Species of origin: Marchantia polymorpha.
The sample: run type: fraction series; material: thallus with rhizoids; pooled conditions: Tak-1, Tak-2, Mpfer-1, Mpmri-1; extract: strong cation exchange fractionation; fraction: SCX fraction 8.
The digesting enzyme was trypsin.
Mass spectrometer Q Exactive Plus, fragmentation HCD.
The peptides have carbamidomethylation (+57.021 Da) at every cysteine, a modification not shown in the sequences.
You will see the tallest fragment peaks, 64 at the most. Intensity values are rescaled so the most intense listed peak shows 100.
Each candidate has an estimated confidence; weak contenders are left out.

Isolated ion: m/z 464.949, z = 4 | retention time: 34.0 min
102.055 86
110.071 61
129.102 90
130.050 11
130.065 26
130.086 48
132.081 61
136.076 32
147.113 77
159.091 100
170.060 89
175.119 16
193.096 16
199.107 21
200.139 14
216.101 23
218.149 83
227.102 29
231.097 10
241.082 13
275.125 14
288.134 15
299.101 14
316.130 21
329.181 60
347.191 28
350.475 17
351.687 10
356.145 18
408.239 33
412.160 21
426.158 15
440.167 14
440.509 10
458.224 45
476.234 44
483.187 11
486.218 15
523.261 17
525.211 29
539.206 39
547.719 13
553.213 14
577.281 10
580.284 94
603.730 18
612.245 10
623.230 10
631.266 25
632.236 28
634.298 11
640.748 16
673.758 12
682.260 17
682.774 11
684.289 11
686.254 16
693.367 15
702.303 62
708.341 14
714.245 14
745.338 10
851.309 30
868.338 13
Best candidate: WEYDHHPEEGTEEAK
Posterior probability: 99%
Mods: none; Chemical formula: C81H109N21O30; Calculated mass: 1855.7649 Da; Bonds covered: 9 of 14; Organism: Marchantia polymorpha; Order not shown by the fragments: W1-E2, Y3-H6, P7-E8
Explained peaks: 102.055 = imm. E, 110.071 = imm. H, 129.102 = y1-H2O, 130.086 = y1-NH3, 136.076 = imm. Y, 147.113 = y1, 159.091 = imm. W, 200.139 = y2-H2O, 218.149 = y2, 288.134 = a2, 316.130 = b2, 329.181 = y3-H2O, 347.191 = y3, 356.145 = int PEE, 458.224 = y4-H2O, 476.234 = y4, 486.218 = y9-H2O(2+), 547.719 = b8(2+), 553.213 = int YDHH, 577.281 = y5, 612.245 = b9(2+), 634.298 = y6, 640.748 = b10(2+), 682.260 = b11-H2O(2+), 745.338 = y7-H2O, 868.338 = b6
Apparently also in the isolation window: KSGEDGGAIGNFSR (3+, m/z 465.56): 175.119 = y1, 523.261 = y4, 580.284 = y5, 631.266 = b7, 693.367 = y6, 702.303 = b8